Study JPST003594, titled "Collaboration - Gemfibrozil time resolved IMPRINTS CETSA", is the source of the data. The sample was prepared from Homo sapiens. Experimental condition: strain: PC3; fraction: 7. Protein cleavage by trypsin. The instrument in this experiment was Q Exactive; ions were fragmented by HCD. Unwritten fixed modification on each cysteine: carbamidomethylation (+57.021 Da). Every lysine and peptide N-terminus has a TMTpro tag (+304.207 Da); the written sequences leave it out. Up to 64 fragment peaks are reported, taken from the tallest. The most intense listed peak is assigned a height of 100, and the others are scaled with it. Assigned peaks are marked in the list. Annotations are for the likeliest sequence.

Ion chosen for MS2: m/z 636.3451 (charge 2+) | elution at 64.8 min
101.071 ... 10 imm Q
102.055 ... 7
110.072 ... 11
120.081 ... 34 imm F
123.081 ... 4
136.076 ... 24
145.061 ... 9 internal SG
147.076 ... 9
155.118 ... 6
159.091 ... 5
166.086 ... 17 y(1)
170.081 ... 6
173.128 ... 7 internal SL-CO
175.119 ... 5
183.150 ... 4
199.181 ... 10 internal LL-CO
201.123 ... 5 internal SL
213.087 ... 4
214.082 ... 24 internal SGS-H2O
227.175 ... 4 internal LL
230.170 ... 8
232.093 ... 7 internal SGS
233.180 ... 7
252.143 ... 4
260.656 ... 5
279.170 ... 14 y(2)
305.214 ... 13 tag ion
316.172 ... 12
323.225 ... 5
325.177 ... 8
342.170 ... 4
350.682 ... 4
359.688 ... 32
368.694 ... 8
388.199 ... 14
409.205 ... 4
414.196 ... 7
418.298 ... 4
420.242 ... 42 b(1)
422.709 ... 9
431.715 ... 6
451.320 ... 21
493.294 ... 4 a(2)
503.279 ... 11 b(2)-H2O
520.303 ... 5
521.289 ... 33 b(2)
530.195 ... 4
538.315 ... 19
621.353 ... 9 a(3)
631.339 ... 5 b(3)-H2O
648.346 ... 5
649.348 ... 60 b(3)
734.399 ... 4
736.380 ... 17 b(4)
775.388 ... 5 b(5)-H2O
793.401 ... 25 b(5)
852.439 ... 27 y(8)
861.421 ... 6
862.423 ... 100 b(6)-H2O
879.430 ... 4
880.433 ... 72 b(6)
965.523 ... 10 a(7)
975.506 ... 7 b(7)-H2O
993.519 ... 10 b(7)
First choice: DTQSGSLLF
Match confidence: high
Modifications: only the fixed ones
Molecular formula: C50[13C]7H91N11[15N]2O19
Cleavage: one end was not made by the enzyme